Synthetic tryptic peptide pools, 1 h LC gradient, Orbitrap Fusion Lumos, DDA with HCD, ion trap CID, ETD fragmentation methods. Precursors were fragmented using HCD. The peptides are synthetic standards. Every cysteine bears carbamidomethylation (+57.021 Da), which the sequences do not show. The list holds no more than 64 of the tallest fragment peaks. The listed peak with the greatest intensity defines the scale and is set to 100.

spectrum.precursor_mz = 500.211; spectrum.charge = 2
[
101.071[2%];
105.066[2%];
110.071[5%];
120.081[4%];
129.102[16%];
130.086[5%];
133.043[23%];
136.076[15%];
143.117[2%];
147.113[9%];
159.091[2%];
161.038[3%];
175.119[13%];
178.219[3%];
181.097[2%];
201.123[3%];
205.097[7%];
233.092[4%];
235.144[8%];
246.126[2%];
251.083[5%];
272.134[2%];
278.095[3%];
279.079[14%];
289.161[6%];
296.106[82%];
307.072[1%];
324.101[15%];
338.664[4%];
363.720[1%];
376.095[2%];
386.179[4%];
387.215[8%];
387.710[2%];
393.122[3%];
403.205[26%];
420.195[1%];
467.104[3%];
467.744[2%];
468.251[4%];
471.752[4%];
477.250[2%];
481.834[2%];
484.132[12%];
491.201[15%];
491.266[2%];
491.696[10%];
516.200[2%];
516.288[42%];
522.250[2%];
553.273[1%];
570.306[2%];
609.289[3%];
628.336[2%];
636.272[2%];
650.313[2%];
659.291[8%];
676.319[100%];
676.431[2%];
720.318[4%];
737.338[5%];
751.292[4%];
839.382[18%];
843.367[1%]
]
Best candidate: CYCLNNR (high)
Monoisotopic mass: 998.4062 Da | Share of listed intensity explained: 71% | Bonds covered: 6 of 6 | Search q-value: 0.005 | Neutral mass: 998.407 Da
Assignments: y1 +R (175.119), y2 +N (289.161), y3 +N (403.205), y4 +L (516.288), y5 +C (676.319), y5^2+ (338.664), y6 +Y (839.382), y6^2+ (420.195), b2 +CY (324.101), b3 +C (484.132), y2-NH3 (272.134), y3-NH3 (386.179), y5-NH3 (659.291), a1 (133.043), a2 (296.106), precursor-H2O^2+ (491.201), precursor-NH3^2+ (491.696), imm Y (136.076)